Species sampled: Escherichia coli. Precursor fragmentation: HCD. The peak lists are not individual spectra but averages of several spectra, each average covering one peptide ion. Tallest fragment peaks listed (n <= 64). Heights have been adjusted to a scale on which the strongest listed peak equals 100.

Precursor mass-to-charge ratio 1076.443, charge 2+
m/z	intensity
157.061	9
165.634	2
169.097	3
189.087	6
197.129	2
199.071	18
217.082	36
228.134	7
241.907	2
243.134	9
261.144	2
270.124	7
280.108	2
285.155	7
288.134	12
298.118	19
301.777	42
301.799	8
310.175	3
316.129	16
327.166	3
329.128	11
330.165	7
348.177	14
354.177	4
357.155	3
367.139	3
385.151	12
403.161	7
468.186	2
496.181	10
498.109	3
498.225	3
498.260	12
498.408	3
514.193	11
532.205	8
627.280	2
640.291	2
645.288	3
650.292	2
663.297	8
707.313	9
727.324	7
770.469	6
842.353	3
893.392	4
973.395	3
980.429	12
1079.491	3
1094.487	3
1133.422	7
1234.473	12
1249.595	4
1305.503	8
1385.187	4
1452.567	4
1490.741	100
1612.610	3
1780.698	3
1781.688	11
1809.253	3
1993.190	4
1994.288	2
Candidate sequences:
* INGSPAC[Carbamidomethyl]FATC[Carbamidomethyl]MDSSNEYK - 90%
Modified residues: carbamidomethylation on C7 and carbamidomethylation on C11
Source protein: Uncharacterized protein YciW (yciW, P76035)
Location: 275-293
Species: Escherichia coli
Stretches of unproven order: I1-N2, P5-A6, S15-E17, Y18-K19
Matched peaks: 228.134 b2+, 285.155 b3+, 310.175 y2+, 354.177 b4-H2O+, 640.291 y5+, 727.324 y6+, 842.353 y7+, 973.395 y8+, 1133.422 y9+, 1234.473 y10+, 1305.503 y11+, 1452.567 y12+, 1612.610 y13+, 1780.698 y15+